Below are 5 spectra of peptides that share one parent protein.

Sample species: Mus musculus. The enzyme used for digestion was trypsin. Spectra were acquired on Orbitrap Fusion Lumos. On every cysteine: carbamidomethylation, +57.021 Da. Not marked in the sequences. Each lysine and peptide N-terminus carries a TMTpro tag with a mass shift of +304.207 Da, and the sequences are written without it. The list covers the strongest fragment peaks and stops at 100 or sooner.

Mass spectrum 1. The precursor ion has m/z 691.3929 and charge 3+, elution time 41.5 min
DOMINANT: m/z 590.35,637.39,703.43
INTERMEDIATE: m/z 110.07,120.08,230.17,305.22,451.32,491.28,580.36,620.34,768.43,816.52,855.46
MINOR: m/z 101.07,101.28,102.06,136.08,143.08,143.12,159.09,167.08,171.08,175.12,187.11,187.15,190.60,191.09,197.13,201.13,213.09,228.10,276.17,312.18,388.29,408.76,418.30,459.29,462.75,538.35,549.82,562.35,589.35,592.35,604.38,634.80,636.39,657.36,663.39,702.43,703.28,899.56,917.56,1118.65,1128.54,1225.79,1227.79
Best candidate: ADVIITSGGVSMGEK
Probability correct: 99%
Could also be: -
Peak identities: 102.06 [imm E], 187.11 [int VS], 305.22 [whole tag], 451.32 [y1], 491.28 [b2], 562.35 [a3], 580.36 [y2], 590.35 [b3], 637.39 [y3], 703.43 [b4], 768.43 [y4], 816.52 [b5], 855.46 [y5], 899.56 [b6-H2O], 1118.65 [b9]

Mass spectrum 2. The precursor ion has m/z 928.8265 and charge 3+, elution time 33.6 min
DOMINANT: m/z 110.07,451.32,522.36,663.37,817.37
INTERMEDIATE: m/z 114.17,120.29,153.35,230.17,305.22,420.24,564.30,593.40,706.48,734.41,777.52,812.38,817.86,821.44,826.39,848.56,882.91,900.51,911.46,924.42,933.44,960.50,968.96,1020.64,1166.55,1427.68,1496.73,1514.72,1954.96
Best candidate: DSGVASTEDSSSSHITAAALAAK
Probability correct: 99%
Could also be: -
Peak identities: 110.07 [imm H], 305.22 [whole tag], 420.24 [b1], 451.32 [y1], 522.36 [y2], 564.30 [b3], 593.40 [y3], 663.37 [b4], 706.48 [y4], 734.41 [b5], 777.52 [y5], 817.37 [b14-H2O²⁺], 821.44 [b6], 826.39 [b14²⁺], 848.56 [y6], 882.91 [b15²⁺], 924.42 [b16-H2O²⁺], 933.44 [b16²⁺], 968.96 [b17²⁺], 1020.64 [y8], 1166.55 [b9], 1427.68 [b12], 1514.72 [b13]

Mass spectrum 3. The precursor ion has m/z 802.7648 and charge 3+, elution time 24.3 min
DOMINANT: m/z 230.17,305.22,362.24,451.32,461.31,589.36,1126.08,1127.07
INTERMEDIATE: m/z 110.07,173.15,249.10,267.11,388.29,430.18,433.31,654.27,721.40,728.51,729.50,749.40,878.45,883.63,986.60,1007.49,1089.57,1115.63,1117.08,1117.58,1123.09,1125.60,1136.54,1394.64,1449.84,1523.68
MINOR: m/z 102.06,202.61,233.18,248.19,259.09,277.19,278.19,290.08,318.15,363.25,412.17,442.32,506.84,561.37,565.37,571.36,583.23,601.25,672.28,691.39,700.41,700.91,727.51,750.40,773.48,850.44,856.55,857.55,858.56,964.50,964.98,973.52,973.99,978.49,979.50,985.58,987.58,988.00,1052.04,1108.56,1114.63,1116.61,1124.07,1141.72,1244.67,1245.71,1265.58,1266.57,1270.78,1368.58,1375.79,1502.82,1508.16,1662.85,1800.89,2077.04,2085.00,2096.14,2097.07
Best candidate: GVQCEEEEEEKK
Probability correct: 99%
Could also be: -
Peak identities: 102.06 [imm E], 305.22 [whole tag], 362.24 [b1], 433.31 [a2], 442.32 [y2²⁺], 451.32 [y1], 461.31 [b2], 506.84 [y3²⁺], 561.37 [a3], 571.36 [y4²⁺], 589.36 [b3], 691.39 [y6-H2O²⁺], 700.41 [y6²⁺], 700.91 [y6²⁺ iso1], 721.40 [a4], 749.40 [b4], 878.45 [b5], 883.63 [y2], 964.50 [y10-H2O²⁺], 964.98 [y10-NH3²⁺], 978.49 [b11²⁺], 979.50 [a6], 1007.49 [b6], 1136.54 [b7], 1141.72 [y4], 1265.58 [b8], 1270.78 [y5], 1394.64 [b9], 1523.68 [b10], 1800.89 [y9-NH3]

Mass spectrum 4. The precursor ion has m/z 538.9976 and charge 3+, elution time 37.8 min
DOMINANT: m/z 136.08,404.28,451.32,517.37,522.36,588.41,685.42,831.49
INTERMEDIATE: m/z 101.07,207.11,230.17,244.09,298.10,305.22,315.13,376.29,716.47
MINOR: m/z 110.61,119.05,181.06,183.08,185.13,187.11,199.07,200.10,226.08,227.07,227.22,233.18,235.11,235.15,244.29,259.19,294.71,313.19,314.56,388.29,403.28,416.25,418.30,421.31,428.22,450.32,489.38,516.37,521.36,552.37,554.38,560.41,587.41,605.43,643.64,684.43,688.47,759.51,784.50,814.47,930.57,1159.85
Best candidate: VLAQDVYAK
Probability correct: 99%
Could also be: -
Peak identities: 101.07 [imm Q], 136.08 [imm Y], 185.13 [int LA], 200.10 [int AQ], 207.11 [int YA-CO], 235.11 [int YA], 244.09 [int QD], 305.22 [whole tag], 313.19 [int LAQ], 315.13 [int AQD], 376.29 [a1], 404.28 [b1], 451.32 [y1], 489.38 [a2], 517.37 [b2], 522.36 [y2], 560.41 [a3], 588.41 [b3], 685.42 [y3], 688.47 [a4], 716.47 [b4], 784.50 [y4], 814.47 [b5-NH3], 831.49 [b5], 930.57 [b6]

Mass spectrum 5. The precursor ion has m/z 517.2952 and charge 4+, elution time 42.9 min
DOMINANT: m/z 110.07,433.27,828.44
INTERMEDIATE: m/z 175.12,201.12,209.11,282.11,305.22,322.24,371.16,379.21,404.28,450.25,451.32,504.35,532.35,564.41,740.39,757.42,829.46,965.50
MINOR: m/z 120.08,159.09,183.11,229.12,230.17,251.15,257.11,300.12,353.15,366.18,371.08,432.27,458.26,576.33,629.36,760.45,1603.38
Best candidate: QVLDIDLHAQIHFGR
Probability correct: 99%
Could also be: -
Peak identities: 110.07 [imm H], 120.08 [imm F], 175.12 [y1], 201.12 [int LD-CO], 209.11 [int HA], 229.12 [int LD], 251.15 [int LH], 305.22 [whole tag], 366.18 [int DLH], 379.21 [y3], 433.27 [b1], 450.25 [int LHAQ], 504.35 [a2], 532.35 [b2], 629.36 [y5], 740.39 [y6-NH3], 757.42 [y6], 760.45 [b4], 828.44 [y7], 965.50 [y8]

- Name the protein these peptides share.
  Gephyrin (Gphn, Q8BUV3).

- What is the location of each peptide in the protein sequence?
  GVQCEEEEEEKK (209-220), DSGVASTEDSSSSHITAAALAAK (221-243), VLAQDVYAK (387-395), ADVIITSGGVSMGEK (598-612), QVLDIDLHAQIHFGR (617-631).

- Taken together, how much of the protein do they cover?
  The peptides cover 74 of the 769 residues, i.e. 10%.